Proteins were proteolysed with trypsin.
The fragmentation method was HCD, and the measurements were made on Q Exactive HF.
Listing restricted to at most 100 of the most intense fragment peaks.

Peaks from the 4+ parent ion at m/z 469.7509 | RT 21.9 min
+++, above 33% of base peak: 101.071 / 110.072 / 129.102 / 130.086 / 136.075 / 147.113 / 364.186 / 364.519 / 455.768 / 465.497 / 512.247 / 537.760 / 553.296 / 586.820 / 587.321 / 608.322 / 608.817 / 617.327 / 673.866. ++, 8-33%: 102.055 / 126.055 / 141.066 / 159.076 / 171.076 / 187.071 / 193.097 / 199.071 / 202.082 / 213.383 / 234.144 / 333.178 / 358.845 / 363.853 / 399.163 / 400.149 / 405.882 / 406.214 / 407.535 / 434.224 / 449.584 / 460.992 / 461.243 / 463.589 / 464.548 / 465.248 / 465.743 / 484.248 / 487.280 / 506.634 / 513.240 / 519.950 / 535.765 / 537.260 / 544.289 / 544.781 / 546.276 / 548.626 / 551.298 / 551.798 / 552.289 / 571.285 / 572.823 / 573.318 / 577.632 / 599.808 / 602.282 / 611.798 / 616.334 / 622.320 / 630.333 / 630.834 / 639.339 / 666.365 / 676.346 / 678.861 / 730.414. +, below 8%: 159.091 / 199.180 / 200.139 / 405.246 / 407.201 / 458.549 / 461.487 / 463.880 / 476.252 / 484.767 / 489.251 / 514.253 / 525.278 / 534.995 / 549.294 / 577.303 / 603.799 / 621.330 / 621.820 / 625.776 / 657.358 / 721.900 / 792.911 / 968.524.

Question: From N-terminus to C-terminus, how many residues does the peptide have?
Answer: 16 amino acid residues.

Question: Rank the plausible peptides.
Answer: QSSNLIQHQRIHTGEK
P(correct): 0.99

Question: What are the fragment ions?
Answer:
147.11: y1
333.18: y3
434.22: y4
571.29: y5
968.52: y8
484.77: y8++
553.30: y9++
617.33: y10++
673.87: y11++
449.58: y11+++
730.41: y12++
487.28: y12+++
577.30: b15+++
129.10: y1-H2O
130.09: y1-NH3
666.37: y6-H2O
476.25: y8-NH3++
544.29: y9-H2O++
544.78: y9-NH3++
608.32: y10-H2O++
608.82: y10-NH3++
721.90: y12-NH3++
199.07: b2-NH3
399.16: b4-H2O
400.15: b4-NH3
512.25: b5-H2O
513.24: b5-NH3
101.07: a1
465.25: prec-H2O++++
465.50: prec-NH3++++
141.07: TG-H2O internal
159.08: TG internal
187.07: GE internal
202.08: SN internal
102.06: Imm-E
110.07: Imm-H
465.74: prec-NH3++++ M+1
577.63: b15+++ M+1

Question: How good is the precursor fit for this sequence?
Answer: Calc. m/z 469.7501, error +1.8 ppm.